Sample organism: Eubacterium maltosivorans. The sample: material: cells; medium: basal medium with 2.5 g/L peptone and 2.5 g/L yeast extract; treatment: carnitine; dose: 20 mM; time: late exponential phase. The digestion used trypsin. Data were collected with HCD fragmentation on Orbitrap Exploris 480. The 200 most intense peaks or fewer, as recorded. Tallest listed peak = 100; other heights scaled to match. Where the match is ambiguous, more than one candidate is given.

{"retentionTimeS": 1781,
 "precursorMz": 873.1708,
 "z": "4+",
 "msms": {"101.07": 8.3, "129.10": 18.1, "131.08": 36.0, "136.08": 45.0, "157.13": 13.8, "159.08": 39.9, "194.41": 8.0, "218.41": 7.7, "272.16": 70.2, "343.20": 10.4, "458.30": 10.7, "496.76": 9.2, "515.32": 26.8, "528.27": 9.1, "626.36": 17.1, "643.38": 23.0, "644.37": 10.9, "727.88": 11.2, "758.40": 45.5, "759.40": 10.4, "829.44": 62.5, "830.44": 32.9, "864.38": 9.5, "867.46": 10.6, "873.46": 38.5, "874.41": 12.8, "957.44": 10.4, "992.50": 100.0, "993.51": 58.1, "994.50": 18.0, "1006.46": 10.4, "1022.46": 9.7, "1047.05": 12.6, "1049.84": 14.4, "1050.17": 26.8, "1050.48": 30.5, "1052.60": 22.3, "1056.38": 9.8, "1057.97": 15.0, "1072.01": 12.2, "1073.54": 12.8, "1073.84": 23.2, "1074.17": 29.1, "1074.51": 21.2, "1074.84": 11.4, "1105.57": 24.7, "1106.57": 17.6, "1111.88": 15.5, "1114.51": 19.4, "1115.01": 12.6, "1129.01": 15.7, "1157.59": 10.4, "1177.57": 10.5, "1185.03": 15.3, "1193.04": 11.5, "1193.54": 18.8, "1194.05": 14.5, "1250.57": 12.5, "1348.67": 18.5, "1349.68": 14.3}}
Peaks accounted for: y_4 458.30 | y_5 515.32 | y_6 643.38 | y_7 758.40 | y_8 829.44 | y_9 992.50 | y_9^2 496.76 | y_12 1348.67 | y_20^2 1177.57 | y_27^3 1049.84 | b_2 159.08 | b_3 272.16 | b_4 343.20 | b_6 528.27 | b_10 1022.46 | b_20^2 1129.01 | b_21^2 1193.04 | y_1-18 129.10 | y_6-17 626.36 | a_2 131.08 | imm. Q 101.07 | imm. Y 136.08 | y_8 iso1 830.44 | y_9 iso1 993.51 | y_27^3 iso1 1050.17 | b_21^2 iso1 1193.54 | y_12 iso1 1349.68
Best match: SALANAENNHNM[+15.9949]DPEKLYIDQIYADQGPTLK
Est. probability: 0.98
PTMs: oxidation on M12; Chemical formula: C150H233N41O53S; Theoretical neutral mass: 3488.6518 Da; Precursor mass error: +0.7 ppm; Matched intensity: 60%; Cleavages seen: 15 of 30; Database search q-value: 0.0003; Source protein: Large ribosomal subunit protein uL22 (rplV, A0A4P9C8J4); Species: Eubacterium maltosivorans; Neutral mass: 3488.654 Da; Order not fixed by the main ion series: S1-A2, N5-A6, E7-H10, M12-I19, P28-K31